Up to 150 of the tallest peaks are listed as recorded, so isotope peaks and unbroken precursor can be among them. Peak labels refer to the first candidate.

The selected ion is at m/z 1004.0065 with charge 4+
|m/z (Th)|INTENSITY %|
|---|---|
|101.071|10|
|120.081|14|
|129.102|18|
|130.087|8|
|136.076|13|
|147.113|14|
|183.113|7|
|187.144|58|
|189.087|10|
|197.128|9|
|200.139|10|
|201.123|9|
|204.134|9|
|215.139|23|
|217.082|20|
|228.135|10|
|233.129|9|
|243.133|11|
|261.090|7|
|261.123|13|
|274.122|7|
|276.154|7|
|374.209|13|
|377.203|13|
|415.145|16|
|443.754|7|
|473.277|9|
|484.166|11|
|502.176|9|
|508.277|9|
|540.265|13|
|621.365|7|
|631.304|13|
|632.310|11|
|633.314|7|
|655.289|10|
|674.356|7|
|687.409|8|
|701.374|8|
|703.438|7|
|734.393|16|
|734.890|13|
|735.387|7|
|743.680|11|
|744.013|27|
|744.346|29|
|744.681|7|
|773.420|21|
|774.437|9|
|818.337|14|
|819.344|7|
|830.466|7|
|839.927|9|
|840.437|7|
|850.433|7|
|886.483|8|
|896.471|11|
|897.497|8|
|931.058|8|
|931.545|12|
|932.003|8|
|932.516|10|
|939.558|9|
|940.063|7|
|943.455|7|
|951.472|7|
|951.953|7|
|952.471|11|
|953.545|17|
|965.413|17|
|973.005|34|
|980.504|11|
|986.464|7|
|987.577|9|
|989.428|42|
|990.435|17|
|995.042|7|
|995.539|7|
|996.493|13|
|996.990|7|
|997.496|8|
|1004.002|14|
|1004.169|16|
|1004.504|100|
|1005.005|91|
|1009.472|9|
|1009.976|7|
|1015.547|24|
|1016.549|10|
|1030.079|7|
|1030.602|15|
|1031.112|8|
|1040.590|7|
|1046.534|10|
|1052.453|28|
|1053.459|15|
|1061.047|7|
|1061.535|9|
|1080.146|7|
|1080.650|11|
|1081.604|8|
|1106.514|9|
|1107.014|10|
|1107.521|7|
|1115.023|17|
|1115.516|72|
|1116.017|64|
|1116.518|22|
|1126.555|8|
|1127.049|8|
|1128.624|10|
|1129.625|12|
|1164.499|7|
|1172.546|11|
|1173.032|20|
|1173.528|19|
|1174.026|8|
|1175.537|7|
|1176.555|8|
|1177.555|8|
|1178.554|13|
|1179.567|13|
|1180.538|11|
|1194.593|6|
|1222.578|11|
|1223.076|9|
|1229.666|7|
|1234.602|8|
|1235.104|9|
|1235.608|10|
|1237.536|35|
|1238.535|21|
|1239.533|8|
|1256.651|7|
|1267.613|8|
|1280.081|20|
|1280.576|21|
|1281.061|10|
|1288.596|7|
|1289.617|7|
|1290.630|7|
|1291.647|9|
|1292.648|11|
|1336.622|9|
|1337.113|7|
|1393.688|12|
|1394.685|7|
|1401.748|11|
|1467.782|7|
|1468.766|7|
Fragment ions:
101.071  immonium Q
129.102  y1-H2O
130.087  y1-NH3
136.076  immonium Y
147.113  y1
187.144  a2
197.128  b2-H2O
204.134  y2
215.139  b2
687.409  b6
701.374  y13^2
743.680  y20^3
744.013  y20^3 13C
744.346  y20^3 13C2
744.681  y20^3 13C3
774.437  b7
931.545  y8
943.455  y17-NH3^2
951.953  y17^2
1004.002  p^4
1009.472  y18^2
1009.976  y18^2 13C
1106.514  y20-NH3^2
1107.014  y20-NH3^2 13C
1107.521  y20-NH3^2 13C2
1115.023  y20^2
1172.546  y21^2
1229.666  b11
1234.602  y33^3
1256.651  y11-NH3
1289.617  b35^3
1401.748  y13
Ranked matches:
* TLPYLVSNVIELLDVDPNDQEEDGANIDLDSQRKGK [highly likely]
Calculated monoisotopic mass: 4011.9913 Da
Error: +1.4 ppm
Explained intensity: 20%
Cleavages seen: 13 of 35
From protein: 26S proteasome regulatory subunit 6A (PSMC3, P17980)
Protein's organism: Homo sapiens
Neutral mass: 4011.997 Da

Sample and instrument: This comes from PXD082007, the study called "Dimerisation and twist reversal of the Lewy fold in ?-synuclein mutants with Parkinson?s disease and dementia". The origin of the sample is Homo sapiens. Experimental condition: material: brain; extract: sarkosyl-insoluble fraction; clinical group: Parkinson's disease; method: label-free LC-MS/MS, Q Exactive Plus. Digestion: trypsin. Fragmentation by HCD.